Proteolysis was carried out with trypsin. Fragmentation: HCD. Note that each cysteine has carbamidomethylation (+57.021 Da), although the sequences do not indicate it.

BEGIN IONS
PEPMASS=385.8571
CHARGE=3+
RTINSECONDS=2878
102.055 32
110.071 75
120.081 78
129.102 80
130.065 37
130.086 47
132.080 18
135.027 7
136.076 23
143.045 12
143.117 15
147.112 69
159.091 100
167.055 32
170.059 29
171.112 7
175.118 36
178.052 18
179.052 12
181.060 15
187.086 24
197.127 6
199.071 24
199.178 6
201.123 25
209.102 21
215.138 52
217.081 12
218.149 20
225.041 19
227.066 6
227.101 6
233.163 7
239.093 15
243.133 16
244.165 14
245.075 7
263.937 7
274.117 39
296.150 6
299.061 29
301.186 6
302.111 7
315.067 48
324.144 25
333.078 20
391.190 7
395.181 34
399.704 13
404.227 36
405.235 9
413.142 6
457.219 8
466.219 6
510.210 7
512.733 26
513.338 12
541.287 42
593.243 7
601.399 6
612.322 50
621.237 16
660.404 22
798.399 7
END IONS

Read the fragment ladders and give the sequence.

A neutral mass of 1154.549 Da follows from the precursor at m/z 385.8571 with charge 3+.

The y-ion series, read from the C-terminus, with a start of 19.018 (water plus a proton):
y1 147.112: +128.094 = K
y2 218.149: +71.037 = A
y3 404.227: +186.078 = W
y4 541.287: +137.060 = H
y5 612.322: +71.035 = A
y6 798.399: +186.077 = W
What is left from the last y ion to MH+: 357.16 = a gap that this step does not resolve

Sequence with mass gaps: [357.16]WAHWAK.

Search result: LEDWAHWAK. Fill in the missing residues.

357.16 Da is LED, whose residues add up to 357.154.
The whole peptide comes to 1154.551 Da, against 1154.549 measured.

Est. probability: 99%
Peak annotations:
102.055,imm. E
110.071,imm. H
129.102,y1-18
130.086,y1-17
147.112,y1
159.091,imm. W
201.123,y2-17
215.138,a2
218.149,y2
243.133,b2
391.190,y6-17^2
395.181,internal WAH
399.704,y6^2
404.227,y3
457.219,y7^2
466.219,internal AHWA
510.210,internal DWAH
512.733,y8-18^2
541.287,y4
612.322,y5
798.399,y6